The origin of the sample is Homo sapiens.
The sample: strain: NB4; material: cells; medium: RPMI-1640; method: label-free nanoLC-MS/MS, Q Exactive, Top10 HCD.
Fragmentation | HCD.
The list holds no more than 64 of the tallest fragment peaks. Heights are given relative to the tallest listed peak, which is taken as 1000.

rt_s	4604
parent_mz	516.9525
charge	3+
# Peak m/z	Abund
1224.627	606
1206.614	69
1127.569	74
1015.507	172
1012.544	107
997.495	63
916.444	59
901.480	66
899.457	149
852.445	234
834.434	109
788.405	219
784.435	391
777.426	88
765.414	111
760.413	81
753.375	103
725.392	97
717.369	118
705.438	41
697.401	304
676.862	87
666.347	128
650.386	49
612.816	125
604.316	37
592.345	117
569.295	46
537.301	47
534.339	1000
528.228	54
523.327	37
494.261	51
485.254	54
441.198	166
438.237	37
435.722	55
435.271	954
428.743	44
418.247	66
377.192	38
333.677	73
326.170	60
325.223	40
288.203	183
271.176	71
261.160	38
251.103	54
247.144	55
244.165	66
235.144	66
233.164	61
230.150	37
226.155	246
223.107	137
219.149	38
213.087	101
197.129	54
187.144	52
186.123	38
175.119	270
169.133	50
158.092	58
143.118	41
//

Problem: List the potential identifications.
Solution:
  VPKPDLDSYVFLR 99%

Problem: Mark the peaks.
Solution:
y1-NH3	158.092
a2	169.133
y1	175.119
b2	197.129
internal PD	213.087
internal VF-CO	219.149
internal SY-CO	223.107
internal PK	226.155
internal FL-CO	233.164
internal VF	247.144
internal SY	251.103
internal FL	261.160
y2-NH3	271.176
y2	288.203
b3	325.223
internal PDL	326.170
y3-NH3	418.247
y3	435.271
internal PKPD	438.237
internal PDLD	441.198
internal PDLDS	528.228
y4	534.339
b5	537.301
y10(2+)	612.816
b6	650.386
internal PKPDLD	666.347
y11(2+)	676.862
y5	697.401
y12(2+)	725.392
b7	765.414
y6	784.435
b8-H2O	834.434
b8	852.445
y7	899.457
b9-H2O	997.495
y8	1012.544
b9	1015.507
y9	1127.569
y10-H2O	1206.614
y10	1224.627